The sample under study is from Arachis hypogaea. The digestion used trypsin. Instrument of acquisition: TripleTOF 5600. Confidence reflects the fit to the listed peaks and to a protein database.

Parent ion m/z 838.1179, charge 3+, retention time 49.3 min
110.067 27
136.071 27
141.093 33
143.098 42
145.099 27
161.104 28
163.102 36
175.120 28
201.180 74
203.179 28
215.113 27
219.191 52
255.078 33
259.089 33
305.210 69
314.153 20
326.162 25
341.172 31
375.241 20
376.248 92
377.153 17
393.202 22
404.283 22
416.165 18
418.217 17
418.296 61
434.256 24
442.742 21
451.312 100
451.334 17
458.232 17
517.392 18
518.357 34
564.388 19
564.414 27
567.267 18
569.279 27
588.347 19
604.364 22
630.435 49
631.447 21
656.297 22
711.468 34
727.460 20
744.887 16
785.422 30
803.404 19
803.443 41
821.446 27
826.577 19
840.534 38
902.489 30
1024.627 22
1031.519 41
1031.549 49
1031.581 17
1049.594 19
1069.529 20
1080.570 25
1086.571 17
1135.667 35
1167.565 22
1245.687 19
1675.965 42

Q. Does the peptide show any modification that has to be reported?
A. Yes. Modification entry: an iTRAQ 8-plex tag on the N-terminus and an iTRAQ 8-plex tag on K17.

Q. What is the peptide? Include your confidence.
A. {"[iTRAQ8plex]-APDQSVELTNEAIEFLK[iTRAQ8plex]": 0.99}

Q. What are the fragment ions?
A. 305.210 = cleaved tag, 376.248 = b1, 451.312 = y1, 564.388 = y2, 711.468 = y3, 785.422 = b5-H2O, 803.404 = b5, 902.489 = b6, 1024.627 = y6, 1031.519 = b7, 1135.667 = y7-H2O, 1245.687 = b9

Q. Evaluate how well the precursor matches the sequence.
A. Referenced to the computed m/z of 838.1300, the error is -14.4 ppm.

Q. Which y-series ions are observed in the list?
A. y1, y2, y3 and y6.

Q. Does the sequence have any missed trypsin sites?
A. Zero missed sites.